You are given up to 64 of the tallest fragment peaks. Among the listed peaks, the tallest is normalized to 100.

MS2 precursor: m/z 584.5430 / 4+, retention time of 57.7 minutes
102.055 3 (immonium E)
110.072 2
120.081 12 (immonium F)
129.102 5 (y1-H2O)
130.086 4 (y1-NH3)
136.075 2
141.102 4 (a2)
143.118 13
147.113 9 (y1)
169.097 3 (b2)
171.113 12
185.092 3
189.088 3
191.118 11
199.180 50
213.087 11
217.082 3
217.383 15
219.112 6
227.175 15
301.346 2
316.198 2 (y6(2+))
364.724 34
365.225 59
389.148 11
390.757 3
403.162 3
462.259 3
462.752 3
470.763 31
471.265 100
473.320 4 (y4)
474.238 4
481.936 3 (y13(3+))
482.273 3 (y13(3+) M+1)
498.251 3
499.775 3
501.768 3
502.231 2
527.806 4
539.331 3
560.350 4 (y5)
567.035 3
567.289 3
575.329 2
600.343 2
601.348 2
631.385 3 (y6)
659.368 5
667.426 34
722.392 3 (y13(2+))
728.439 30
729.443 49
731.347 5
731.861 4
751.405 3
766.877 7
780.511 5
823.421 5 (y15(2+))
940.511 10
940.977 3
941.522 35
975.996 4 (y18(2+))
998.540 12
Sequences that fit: {"APSEASFSDVRLEEGEASGLRK": "90%"}
Modified residues: none
Bonds covered: 8 of 21
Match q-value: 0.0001
Measured neutral mass: 2334.143 Da

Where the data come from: The sample comes from Mus musculus. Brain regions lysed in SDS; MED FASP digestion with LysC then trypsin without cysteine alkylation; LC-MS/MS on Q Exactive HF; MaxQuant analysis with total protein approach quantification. Recorded for this sample: strain: C57BL/10J; extract: SDS lysate, MED FASP LysC and trypsin digest. The sample was digested using trypsin. Measured on Q Exactive HF (HCD).